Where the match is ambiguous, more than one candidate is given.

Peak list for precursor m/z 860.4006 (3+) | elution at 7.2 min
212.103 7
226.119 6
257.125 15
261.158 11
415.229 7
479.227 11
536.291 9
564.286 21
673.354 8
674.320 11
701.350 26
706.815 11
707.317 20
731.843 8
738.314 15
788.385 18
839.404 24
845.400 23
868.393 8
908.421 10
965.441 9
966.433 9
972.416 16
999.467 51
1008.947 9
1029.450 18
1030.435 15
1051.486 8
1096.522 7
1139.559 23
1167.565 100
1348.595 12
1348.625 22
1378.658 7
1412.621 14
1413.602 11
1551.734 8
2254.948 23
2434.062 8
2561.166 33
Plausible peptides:
1. AANLGHHSGPGPAPNTAGPHGSDM[+15.9949]ANK | high
Modifications: oxidation on M24
Formula: C106H163N37O37S
Share of listed intensity explained: 67%
Bonds covered: 14 of 26
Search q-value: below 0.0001
Taxon: Sordaria macrospora
Observed mass: 2578.180 Da
Peak annotations:
- b(13), 1167.57
- b(11), 999.47
- b(7), 701.35
- b(9), 845.40
- y(14)-CH4SO, 1348.63
- b(6), 564.29
- y(10), 1029.45
- b(8), 788.39
- y(9), 972.42
- y(7), 738.31
- b(3), 257.13
- y(14), 1412.62
- y(2), 261.16
- y(4), 479.23
- y(14)^2+, 706.82
- y(9)-CH4SO, 908.42
- y(10)-CH4SO, 965.44
- a(6), 536.29
- a(7), 673.35
- b(16)-NH3^2+, 731.84
- internal-PN, 212.10
- y(4)-CH4SO, 415.23
- b(12), 1096.52
- b(15), 1378.66
- internal-GPA, 226.12

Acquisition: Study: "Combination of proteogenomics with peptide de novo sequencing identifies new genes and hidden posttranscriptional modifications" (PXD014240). Organism of origin: Sordaria macrospora. Protein cleavage by trypsin.